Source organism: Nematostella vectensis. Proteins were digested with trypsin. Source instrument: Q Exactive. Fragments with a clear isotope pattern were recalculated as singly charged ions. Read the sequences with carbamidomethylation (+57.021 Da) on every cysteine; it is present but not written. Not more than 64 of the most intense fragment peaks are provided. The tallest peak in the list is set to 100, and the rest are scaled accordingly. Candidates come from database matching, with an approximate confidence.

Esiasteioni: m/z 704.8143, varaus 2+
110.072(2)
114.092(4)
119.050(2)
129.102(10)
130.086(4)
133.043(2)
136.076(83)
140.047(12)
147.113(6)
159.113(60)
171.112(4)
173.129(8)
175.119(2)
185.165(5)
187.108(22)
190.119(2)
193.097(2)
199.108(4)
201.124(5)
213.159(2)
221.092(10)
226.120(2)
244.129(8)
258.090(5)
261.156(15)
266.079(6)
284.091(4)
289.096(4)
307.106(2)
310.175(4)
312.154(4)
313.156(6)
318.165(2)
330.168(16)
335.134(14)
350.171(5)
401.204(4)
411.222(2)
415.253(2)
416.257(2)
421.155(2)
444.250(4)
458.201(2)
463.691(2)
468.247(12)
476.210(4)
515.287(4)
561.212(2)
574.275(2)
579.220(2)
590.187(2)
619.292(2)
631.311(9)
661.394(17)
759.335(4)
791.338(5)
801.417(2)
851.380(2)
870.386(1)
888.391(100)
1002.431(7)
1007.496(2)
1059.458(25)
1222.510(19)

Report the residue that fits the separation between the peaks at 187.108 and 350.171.
Observed difference: 163.063. Matching residue: tyrosine (Y). Residue mass: 163.063.

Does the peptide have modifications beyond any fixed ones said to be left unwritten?
No, none.

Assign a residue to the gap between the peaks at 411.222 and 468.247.
The peaks are 57.025 apart, matching glycine (G) with residue mass 57.021.

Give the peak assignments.
147.113 -> y1+ +K, 310.175 -> y2+ +Y, 411.222 -> y3+ +T, 468.247 -> y4+ +G, 631.311 -> y5+ +Y, 791.338 -> y6+ +C, 888.391 -> y7+ +P, 1002.431 -> y8+ +N, 1059.458 -> y9+ +G, 1222.510 -> y10+ +Y, 187.108 -> b2+ +SV, 350.171 -> b3+ +Y, 129.102 -> y1-H2O+, 130.086 -> y1-NH3+, 870.386 -> y7-H2O+, 159.113 -> a2+, 193.097 -> int(YG-CO), 221.092 -> int(YG), 258.090 -> int(PC), 335.134 -> int(YGN), 421.155 -> int(PCY), 579.220 -> int(PCYGT), 133.043 -> C(cam) immonium, 136.076 -> Y immonium

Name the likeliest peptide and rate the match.
SVYGNPCYGTYK
Estimated probability: 0.99
Next best: none close